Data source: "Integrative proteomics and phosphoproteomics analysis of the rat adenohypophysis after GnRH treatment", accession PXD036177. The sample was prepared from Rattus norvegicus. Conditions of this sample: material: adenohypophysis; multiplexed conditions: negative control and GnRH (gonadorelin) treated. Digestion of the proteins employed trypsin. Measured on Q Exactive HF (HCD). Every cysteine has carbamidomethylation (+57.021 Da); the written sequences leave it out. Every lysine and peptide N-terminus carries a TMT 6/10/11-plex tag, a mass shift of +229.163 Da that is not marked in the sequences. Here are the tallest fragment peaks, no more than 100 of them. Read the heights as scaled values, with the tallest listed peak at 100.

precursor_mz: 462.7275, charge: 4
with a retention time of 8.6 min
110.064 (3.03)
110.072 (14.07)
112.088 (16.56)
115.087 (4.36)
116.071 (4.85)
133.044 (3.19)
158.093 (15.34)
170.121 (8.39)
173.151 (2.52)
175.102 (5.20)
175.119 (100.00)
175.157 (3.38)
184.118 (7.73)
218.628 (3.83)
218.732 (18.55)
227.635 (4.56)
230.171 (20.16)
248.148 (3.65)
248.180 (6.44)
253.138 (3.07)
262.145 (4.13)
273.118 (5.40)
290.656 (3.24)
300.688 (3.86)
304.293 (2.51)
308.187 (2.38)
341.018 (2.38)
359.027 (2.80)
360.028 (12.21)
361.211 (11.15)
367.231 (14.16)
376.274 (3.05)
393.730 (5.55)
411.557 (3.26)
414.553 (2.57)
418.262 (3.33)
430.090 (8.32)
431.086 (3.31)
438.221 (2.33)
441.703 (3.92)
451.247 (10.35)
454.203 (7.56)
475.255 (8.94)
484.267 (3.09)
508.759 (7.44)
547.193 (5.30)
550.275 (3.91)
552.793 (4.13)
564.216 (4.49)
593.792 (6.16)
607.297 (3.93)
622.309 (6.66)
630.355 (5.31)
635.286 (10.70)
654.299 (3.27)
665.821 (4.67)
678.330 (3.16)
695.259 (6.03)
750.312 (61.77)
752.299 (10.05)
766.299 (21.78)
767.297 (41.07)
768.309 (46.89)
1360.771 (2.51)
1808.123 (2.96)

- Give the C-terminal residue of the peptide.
  Arginine, R.

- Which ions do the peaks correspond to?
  {"175.119": "y1", "630.355": "y6", "393.730": "y7^2+", "451.247": "y8^2+", "508.759": "y9^2+", "654.299": "y12^2+", "367.231": "b1", "184.118": "b1^2+", "227.635": "b2^2+", "158.093": "y1-17", "622.309": "y12-64^2+", "218.628": "b2-18^2+", "262.145": "b3-18^2+", "290.656": "b4-18^2+", "110.072": "imm. H", "112.088": "imm. R-17", "230.171": "cleaved tag"}

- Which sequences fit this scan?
  HSSGSM[Oxidation]DDRPSISAR - firm

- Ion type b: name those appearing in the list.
  b1 and b2.

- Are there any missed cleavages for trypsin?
  Count: 0.

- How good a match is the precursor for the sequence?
  Calculated m/z: 462.7271; error: +0.8 ppm.